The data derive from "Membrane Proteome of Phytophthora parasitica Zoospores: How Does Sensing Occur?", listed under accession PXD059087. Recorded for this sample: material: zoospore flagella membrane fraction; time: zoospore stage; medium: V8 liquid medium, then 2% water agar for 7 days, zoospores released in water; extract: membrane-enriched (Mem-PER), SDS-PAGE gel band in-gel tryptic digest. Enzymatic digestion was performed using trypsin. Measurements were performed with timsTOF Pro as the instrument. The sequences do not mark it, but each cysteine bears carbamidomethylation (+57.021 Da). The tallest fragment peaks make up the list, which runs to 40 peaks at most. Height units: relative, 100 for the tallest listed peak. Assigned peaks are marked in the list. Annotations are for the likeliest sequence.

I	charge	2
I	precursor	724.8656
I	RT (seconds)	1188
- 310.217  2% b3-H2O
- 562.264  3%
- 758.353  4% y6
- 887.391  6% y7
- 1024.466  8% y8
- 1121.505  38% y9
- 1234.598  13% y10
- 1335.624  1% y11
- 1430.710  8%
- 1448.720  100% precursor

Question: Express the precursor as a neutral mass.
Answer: Result 1447.717 Da; calc: (m/z − 1.00728) × 2.

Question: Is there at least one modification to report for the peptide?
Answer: No, none.

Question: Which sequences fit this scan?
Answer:
  LTLPHEYAYGER | 0.99